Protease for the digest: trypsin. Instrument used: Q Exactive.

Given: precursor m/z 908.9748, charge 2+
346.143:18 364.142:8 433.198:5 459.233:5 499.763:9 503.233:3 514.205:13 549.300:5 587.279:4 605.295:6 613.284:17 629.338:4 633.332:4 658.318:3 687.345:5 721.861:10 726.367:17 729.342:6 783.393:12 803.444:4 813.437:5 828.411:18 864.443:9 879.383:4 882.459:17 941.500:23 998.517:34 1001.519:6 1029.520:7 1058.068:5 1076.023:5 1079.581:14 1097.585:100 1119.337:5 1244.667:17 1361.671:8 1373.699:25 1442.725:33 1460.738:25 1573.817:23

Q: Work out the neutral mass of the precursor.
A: 1815.935 Da, found by subtracting 1.00728 from the m/z and multiplying the difference by 2.

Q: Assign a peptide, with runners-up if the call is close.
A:
- SKPETGEVIGVFESLQP (99%)

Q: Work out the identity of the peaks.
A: b(7) = 729.34; b(8) = 828.41; b(9) = 941.50; b(10) = 998.52; b(10)(2+) = 499.76; b(11) = 1097.59; b(11)(2+) = 549.30; b(12) = 1244.67; b(13) = 1373.70; b(13)(2+) = 687.35; b(14) = 1460.74; b(15) = 1573.82; b(11)-H2O = 1079.58; b(14)-H2O = 1442.73; b(14)-H2O(2+) = 721.86; int(PETGEV) = 613.28

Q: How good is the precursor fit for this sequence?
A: Taking 908.9700 as the calculated m/z, the error equals +5.3 ppm.

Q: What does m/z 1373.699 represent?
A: For m/z 1373.699, the assignment is b(13): the first 13 residues (SKPETGEVIGVFE), charge 1+.